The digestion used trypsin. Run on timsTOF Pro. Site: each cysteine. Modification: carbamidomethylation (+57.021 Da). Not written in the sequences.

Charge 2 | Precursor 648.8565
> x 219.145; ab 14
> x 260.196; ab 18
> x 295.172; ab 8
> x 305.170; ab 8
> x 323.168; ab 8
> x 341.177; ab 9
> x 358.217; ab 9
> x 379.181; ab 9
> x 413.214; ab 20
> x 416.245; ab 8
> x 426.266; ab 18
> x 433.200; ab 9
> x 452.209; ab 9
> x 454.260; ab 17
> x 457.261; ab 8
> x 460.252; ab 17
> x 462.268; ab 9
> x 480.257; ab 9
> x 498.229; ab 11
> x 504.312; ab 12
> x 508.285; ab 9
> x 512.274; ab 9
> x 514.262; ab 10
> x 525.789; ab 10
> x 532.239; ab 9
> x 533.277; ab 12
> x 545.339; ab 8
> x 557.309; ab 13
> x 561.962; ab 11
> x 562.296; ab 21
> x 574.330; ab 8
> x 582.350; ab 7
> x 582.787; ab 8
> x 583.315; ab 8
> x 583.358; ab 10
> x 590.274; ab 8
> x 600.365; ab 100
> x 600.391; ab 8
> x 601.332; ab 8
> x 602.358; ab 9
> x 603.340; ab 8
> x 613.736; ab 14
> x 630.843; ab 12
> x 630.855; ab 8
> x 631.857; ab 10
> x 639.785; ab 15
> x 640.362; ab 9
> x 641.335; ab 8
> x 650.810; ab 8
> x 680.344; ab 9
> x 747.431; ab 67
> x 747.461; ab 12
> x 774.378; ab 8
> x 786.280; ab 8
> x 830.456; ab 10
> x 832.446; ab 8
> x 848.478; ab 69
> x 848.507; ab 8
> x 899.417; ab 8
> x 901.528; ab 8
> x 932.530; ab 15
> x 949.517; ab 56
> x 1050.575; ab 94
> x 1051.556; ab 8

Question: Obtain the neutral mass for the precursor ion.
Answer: Neutral mass = 2 × (m/z − 1.00728) = 1295.698 Da.

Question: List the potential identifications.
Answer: FVTTTFPGSVLK, probability 0.99

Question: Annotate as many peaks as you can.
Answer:
260.196  y2 +LK
600.365  y6
747.431  y7 +F
848.478  y8 +T
949.517  y9 +T
1050.575  y10 +T
525.789  y10(2+)
582.350  y6-H2O
219.145  a2
341.177  internal PGSV
454.260  internal PGSVL

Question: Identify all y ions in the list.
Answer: y2, y6, y7, y8, y9 and y10.